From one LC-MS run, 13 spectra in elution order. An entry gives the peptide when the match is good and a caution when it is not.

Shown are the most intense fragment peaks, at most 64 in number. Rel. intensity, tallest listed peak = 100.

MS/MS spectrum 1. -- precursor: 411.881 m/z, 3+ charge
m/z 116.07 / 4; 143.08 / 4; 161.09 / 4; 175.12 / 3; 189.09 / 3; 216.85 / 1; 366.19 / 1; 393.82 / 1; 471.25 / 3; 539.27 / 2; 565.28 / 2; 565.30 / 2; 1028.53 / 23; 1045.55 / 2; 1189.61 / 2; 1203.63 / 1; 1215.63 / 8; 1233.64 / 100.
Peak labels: 161.09 = a2, 175.12 = y1, 189.09 = b2, 366.19 = y6^2+, 471.25 = y8-NH3^2+, 565.28 = y10-NH3^2+, 1028.53 = y9-NH3, 1045.55 = y9
Leading candidate: STSARPSRSER (medium, 75%)

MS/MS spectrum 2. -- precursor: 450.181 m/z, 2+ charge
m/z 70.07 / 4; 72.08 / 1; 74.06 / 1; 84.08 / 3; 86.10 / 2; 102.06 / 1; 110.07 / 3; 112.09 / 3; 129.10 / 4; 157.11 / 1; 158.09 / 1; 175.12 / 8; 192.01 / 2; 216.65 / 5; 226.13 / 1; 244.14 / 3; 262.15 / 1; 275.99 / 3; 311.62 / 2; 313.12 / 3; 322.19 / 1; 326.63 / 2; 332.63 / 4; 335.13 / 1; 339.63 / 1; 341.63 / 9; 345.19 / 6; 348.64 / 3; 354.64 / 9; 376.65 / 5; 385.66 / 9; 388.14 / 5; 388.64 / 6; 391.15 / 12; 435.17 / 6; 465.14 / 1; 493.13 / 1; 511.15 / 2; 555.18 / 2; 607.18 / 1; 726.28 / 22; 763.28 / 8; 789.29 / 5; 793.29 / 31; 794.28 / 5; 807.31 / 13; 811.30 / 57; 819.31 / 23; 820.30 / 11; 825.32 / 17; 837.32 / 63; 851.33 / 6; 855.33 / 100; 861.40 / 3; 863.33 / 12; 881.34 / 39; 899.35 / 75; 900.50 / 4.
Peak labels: none
Leading candidate: no peptide assigned

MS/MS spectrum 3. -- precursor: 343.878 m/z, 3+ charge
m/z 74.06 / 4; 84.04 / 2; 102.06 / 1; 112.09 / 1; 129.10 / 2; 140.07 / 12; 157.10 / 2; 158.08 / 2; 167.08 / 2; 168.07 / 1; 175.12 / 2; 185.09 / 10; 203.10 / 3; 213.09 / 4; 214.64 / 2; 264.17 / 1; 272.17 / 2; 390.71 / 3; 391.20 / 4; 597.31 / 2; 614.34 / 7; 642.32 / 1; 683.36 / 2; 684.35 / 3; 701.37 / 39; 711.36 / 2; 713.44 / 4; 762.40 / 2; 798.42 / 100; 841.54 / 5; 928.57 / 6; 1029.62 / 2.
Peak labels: 74.06 = a1, 112.09 = imm(R-NH3), 175.12 = y1, 185.09 = b2-H2O, 203.10 = b2, 214.64 = y3^2+, 264.17 = y4^2+, 272.17 = y2, 928.57 = y8, 1029.62 = p
Leading candidate: TTTAKVRPR (fairly high, 90%)
Taxon: Homo sapiens

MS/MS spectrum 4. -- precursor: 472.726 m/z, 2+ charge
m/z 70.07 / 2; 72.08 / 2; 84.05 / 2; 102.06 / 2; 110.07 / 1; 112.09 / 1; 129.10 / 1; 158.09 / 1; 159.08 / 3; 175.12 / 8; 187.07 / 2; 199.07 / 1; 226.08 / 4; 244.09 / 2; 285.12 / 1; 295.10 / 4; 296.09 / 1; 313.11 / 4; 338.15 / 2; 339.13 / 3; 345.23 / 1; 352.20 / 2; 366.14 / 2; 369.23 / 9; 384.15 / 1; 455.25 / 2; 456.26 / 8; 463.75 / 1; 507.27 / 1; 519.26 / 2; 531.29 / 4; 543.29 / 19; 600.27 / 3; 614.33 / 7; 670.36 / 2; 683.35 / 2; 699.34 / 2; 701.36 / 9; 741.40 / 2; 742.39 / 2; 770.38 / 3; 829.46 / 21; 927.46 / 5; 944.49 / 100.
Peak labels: 70.07 = imm(P), 84.05 = imm(E-H2O), 102.06 = a1, 112.09 = imm(R-NH3), 158.09 = y1-NH3, 175.12 = y1, 226.08 = b2-H2O, 244.09 = b2, 313.11 = b3-H2O, 352.20 = y3-NH3, 369.23 = y3, 384.15 = b4-H2O, 456.26 = y4, 543.29 = y5, 614.33 = y6, 683.35 = y7-H2O, 701.36 = y7
Leading candidate: ENSASSPPR (high, 99%)
Taxon: Homo sapiens

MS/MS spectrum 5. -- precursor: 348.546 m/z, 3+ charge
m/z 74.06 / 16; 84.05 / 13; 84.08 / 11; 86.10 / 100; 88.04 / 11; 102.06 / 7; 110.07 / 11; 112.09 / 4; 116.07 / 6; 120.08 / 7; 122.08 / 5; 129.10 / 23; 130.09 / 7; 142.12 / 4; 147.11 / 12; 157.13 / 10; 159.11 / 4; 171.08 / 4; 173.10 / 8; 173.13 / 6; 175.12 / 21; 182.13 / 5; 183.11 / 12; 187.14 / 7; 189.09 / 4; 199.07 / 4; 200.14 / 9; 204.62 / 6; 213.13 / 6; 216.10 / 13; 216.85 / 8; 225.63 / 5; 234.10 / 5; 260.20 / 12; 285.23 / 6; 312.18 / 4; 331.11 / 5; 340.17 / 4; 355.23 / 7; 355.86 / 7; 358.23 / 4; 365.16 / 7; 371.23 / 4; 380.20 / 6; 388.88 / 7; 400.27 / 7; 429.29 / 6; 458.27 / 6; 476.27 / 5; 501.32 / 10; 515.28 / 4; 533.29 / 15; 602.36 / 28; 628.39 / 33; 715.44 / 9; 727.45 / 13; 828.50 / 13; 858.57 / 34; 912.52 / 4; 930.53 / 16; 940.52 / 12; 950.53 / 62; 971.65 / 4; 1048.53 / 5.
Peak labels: 74.06 = imm(T), 84.08 = imm(K-NH3), 86.10 = imm(L/I), 112.09 = imm(R-NH3), 175.12 = y1, 187.14 = a2, 358.23 = y6^2+, 400.27 = y3, 501.32 = y4, 602.36 = y5, 715.44 = y6, 912.52 = y8-H2O, 930.53 = y8
Leading candidate: ITNLTTPKR (fairly high, 85%)
Taxon: Homo sapiens

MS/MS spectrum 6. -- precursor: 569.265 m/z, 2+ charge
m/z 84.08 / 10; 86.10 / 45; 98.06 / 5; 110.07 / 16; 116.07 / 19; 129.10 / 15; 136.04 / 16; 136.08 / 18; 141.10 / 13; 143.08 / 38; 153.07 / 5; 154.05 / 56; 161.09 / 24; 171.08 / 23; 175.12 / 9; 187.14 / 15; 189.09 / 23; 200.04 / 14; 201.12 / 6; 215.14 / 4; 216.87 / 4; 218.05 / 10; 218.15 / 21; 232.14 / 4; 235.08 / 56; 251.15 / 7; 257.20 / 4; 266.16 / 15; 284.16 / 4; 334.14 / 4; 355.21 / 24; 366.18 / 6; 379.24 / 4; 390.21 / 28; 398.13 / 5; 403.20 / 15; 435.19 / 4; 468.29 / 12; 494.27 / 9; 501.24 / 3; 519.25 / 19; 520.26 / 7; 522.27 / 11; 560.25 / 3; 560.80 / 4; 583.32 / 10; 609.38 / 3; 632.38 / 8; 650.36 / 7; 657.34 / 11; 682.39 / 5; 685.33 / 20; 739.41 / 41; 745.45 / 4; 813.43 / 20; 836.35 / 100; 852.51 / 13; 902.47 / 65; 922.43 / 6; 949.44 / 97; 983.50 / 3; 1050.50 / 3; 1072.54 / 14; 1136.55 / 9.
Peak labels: none
Leading candidate: unknown

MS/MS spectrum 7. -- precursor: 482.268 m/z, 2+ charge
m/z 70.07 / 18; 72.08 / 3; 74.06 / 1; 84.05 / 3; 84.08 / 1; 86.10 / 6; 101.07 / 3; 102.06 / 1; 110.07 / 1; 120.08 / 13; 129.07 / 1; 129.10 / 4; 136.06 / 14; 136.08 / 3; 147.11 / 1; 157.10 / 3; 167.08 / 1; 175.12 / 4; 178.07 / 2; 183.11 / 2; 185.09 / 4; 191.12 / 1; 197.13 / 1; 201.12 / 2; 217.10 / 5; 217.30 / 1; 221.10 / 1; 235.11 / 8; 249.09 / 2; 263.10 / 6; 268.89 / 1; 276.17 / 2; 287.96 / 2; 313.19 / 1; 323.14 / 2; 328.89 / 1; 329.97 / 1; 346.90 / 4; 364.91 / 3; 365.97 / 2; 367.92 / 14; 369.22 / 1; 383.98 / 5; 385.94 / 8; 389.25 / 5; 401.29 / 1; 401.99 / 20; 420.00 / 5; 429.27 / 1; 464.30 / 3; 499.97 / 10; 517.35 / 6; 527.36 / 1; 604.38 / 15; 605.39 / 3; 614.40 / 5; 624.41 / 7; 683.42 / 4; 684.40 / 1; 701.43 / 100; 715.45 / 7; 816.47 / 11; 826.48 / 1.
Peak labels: 70.07 = imm(P), 74.06 = imm(T), 84.08 = imm(K-NH3), 86.10 = imm(L/I), 120.08 = imm(F), 157.10 = PS-CO internal, 167.08 = PS-H2O internal, 175.12 = y1, 185.09 = PS internal, 235.11 = a2, 263.10 = b2, 276.17 = y2, 313.19 = PSK internal, 389.25 = y3, 517.35 = y4, 604.38 = y5, 683.42 = y6-H2O, 684.40 = y6-NH3, 701.43 = y6
Leading candidate: FDPSKITR (high, 99%)
Taxon: Homo sapiens

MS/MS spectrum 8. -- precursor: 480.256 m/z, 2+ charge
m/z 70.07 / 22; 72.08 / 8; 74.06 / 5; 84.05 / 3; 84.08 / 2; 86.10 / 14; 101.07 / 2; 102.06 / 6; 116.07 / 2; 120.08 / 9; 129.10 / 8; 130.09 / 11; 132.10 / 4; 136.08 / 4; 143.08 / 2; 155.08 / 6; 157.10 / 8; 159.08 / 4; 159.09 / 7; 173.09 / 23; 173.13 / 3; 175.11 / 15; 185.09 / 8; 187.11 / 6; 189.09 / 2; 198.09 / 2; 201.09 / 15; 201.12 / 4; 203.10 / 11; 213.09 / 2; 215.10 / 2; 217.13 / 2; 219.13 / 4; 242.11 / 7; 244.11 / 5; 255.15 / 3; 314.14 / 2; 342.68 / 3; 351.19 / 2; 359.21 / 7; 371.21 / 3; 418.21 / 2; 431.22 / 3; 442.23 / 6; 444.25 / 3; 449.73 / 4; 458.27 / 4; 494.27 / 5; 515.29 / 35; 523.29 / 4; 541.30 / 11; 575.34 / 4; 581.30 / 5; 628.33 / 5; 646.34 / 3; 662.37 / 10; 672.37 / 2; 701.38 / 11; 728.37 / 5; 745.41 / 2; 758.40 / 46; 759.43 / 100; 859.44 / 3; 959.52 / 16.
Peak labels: 70.07 = imm(P), 72.08 = imm(V), 84.05 = imm(E-H2O), 84.08 = imm(K-NH3), 86.10 = imm(L/I), 102.06 = imm(E), 132.10 = y1, 173.09 = a2, 201.09 = b2, 201.12 = y2-H2O, 219.13 = y2, 314.14 = EPS internal, 371.21 = y7-H2O^2+, 442.23 = PSEK internal, 444.25 = SEKV internal, 541.30 = PSEKV internal, 575.34 = y5, 628.33 = PSEKVS internal, 662.37 = y6, 759.43 = y7
Leading candidate: AEPSEKVSL (medium, 65%)

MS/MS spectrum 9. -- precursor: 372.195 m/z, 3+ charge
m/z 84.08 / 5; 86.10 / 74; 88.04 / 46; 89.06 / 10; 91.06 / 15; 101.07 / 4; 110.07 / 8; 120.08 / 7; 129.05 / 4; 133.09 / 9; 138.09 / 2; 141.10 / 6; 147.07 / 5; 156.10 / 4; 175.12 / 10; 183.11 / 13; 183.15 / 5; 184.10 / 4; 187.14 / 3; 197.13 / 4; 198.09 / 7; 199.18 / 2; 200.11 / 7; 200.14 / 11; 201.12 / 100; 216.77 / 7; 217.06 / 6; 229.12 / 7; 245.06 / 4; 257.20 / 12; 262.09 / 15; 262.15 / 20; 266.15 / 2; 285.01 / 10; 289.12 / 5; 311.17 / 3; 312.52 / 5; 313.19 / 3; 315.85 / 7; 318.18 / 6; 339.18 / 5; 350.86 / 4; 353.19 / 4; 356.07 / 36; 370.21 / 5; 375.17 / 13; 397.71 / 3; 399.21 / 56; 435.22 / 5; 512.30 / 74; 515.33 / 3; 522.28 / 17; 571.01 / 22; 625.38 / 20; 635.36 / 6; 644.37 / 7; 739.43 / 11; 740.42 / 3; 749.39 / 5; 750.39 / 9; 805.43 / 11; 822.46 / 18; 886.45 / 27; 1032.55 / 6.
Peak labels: none
Leading candidate: no confident match

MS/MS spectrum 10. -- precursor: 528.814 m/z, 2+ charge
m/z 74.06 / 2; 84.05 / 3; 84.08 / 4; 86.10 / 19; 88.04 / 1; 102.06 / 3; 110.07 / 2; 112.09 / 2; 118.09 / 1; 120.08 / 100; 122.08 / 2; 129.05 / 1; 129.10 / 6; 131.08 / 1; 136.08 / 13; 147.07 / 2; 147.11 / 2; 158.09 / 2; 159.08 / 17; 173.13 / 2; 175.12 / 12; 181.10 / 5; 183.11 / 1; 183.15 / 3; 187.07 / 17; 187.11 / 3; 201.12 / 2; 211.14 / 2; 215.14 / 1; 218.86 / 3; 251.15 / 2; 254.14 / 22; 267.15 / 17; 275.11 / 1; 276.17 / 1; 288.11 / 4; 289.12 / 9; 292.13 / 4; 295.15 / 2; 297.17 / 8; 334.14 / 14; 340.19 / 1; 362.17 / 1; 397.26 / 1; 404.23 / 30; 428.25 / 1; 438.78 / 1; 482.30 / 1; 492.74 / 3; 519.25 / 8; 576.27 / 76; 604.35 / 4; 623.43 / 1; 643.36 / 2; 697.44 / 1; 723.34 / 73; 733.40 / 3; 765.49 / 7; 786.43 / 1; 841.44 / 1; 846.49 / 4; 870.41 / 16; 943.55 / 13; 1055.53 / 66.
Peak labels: none
Leading candidate: not identified

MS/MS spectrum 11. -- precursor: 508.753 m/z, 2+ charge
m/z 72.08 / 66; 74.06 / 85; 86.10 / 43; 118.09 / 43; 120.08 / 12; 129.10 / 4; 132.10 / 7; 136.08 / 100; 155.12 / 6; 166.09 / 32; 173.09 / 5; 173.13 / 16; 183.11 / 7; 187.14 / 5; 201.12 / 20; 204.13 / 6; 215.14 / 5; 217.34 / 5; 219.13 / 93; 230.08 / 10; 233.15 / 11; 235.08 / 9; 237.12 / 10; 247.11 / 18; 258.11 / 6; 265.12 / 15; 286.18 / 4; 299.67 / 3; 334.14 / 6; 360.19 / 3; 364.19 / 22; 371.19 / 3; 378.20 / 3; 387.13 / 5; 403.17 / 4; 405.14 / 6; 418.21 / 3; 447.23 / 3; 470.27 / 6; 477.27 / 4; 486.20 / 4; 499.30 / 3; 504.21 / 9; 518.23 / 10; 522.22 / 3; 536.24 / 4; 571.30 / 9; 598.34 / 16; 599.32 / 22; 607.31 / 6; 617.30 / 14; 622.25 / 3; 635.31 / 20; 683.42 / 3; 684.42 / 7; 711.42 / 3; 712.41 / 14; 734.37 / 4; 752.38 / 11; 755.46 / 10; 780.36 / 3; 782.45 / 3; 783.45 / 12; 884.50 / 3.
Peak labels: 72.08 = imm(V), 74.06 = imm(T), 86.10 = imm(L/I), 118.09 = y1, 136.08 = imm(Y), 183.11 = b2-CH4SO, 187.14 = TL-CO internal, 201.12 = y2-H2O, 215.14 = TL internal, 219.13 = y2, 235.08 = M[Oxidation]S internal, 237.12 = YT-CO internal, 247.11 = b2, 265.12 = YT internal, 334.14 = b3, 360.19 = TLY-H2O internal, 364.19 = y3-H2O, 378.20 = TLY internal, 403.17 = b4-H2O, 477.27 = y4-H2O, 504.21 = b5-H2O, 522.22 = b5, 607.31 = a6, 617.30 = b6-H2O, 635.31 = b6, 734.37 = b7-CH4SO, 752.38 = y7-H2O, 780.36 = b7-H2O
Leading candidate: VM[Oxidation]SSTLYTV (fairly high, 95%)
Taxon: Homo sapiens

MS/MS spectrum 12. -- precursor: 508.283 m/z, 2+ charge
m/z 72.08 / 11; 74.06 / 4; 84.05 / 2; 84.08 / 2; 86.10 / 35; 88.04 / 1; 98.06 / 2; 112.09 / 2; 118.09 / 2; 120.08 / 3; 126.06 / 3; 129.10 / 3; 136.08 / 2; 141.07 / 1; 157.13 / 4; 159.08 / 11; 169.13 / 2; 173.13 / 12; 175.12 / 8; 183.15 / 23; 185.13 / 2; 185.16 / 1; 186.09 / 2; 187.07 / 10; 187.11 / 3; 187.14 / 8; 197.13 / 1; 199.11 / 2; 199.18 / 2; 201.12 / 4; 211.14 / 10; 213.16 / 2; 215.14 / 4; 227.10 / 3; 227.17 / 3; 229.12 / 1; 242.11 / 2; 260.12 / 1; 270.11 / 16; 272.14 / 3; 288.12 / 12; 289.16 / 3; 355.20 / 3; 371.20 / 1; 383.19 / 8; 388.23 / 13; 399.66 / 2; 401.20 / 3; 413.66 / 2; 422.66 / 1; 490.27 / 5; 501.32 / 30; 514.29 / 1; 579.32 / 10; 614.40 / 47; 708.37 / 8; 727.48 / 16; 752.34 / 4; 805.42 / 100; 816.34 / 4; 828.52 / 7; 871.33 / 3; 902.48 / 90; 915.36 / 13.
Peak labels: 84.05 = imm(E-H2O), 86.10 = imm(L/I), 112.09 = imm(R-NH3), 120.08 = imm(F), 173.13 = SI-CO internal, 175.12 = y1, 183.15 = a2, 199.11 = PE-CO internal, 201.12 = SI internal, 211.14 = b2, 227.10 = PE internal, 579.32 = y5, 708.37 = y6, 805.42 = y7, 902.48 = y8
Leading candidate: LPPEFSIGR (medium, 65%)
Probable co-eluting peptide: DATLLIVNR (2+), giving 187.07 = b2, 288.12 = b3, 289.16 = y2, 388.23 = y3, 401.20 = b4, 501.32 = y4, 514.29 = b5, 614.40 = y5, 727.48 = y6

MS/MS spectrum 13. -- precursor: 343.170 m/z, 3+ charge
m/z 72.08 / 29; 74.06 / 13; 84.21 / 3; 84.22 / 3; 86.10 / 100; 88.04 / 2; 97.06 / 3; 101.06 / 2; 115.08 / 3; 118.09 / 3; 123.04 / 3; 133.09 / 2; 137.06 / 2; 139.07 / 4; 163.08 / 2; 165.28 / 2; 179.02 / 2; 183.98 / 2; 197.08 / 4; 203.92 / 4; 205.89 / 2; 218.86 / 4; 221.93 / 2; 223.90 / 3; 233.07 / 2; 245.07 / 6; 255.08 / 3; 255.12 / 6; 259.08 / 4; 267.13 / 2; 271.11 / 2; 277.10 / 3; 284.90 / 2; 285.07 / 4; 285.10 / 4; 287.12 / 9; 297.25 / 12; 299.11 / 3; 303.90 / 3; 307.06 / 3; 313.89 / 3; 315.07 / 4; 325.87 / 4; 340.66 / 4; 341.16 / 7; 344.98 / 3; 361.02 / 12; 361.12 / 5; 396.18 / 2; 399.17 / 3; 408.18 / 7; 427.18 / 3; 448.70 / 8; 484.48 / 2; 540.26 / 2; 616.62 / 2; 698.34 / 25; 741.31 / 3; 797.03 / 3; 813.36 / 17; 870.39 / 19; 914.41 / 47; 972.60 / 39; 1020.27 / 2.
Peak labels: none
Leading candidate: none found

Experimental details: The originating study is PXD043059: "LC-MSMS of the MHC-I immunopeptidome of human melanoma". Organism of origin: Homo sapiens. Recorded for this sample: extract: MHC class I immunoprecipitated peptides. Digestion protocol: none (no protease). The mass spectrometer was orbitrap.